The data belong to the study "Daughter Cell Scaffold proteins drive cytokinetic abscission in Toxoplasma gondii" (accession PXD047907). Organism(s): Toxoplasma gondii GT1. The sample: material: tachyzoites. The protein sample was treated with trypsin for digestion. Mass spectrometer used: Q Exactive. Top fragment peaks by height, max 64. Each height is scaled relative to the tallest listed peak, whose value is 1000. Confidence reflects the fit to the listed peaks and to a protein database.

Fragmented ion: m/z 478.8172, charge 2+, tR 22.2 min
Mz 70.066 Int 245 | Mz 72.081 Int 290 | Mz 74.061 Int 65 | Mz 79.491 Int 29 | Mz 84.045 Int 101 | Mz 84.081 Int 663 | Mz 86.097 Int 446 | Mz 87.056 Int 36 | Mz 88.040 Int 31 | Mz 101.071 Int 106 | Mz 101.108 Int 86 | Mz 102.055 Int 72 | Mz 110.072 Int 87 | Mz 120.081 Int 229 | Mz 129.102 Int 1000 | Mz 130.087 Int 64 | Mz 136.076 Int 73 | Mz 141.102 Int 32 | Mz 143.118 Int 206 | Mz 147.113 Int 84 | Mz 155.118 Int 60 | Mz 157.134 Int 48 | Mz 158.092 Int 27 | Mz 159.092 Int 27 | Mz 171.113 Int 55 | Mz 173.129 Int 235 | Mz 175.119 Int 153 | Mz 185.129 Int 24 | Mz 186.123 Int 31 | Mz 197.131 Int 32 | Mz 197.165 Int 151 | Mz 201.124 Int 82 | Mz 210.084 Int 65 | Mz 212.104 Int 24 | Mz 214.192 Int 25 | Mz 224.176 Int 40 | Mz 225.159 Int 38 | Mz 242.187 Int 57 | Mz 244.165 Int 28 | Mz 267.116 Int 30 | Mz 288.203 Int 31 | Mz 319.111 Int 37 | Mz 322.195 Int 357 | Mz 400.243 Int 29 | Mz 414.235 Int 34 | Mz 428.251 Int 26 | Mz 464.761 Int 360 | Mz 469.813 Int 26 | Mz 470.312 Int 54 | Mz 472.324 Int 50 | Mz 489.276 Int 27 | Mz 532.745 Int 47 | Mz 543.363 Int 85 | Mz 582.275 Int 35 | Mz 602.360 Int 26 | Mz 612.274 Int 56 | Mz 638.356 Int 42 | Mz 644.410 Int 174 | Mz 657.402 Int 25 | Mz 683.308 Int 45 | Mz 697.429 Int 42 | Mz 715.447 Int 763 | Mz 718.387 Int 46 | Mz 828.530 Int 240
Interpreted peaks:
mz,ion
74.061,imm(T)
84.081,imm(K-17)
86.097,imm(L/I)
101.108,a1
158.092,y1-17
175.119,y1
214.192,a2
224.176,b2-18
225.159,b2-17
242.187,b2
288.203,y2
469.813,prec-18(2+)
472.324,y4
543.363,y5
644.410,y6
715.447,y7
828.530,y8
Peptide matches:
#1 KIATAALLR: firm, 99%
Error: +2.1 ppm; Matched intensity: 38%; Taxon: Toxoplasma gondii; Measured neutral mass: 955.620 Da; Stretches of unproven order: A6-L7